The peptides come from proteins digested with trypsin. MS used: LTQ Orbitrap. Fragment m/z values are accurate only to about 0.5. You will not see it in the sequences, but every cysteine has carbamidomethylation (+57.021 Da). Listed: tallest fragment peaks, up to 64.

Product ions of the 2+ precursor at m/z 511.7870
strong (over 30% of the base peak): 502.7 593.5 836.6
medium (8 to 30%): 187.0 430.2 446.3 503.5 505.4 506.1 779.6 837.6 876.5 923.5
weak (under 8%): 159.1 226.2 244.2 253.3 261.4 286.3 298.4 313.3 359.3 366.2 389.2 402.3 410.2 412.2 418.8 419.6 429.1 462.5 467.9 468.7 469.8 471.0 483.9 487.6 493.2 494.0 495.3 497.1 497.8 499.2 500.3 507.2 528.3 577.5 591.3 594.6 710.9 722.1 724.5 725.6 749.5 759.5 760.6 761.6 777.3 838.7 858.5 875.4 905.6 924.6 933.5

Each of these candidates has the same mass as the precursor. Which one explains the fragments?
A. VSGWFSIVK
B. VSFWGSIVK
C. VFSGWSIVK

Chosen: A (VSGWFSIVK). Matched b and y ions by option: 14 for A, 11 for B and 8 for C.

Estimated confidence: 0.99
Fragment assignments: b2+ 187.0 | b3-H2O+ 226.2 | b3+ 244.2 | y3+ 359.3 | b4+ 430.2 | y4+ 446.3 | precursor-H2O++ 502.7 | y5+ 593.5 | y5+ isotope 594.6 | b7-H2O+ 759.5 | y6+ 779.6 | y7+ 836.6 | y7+ isotope 837.6 | b8-H2O+ 858.5 | b8+ 876.5 | y8-H2O+ 905.6 | y8+ 923.5 | y8+ isotope 924.6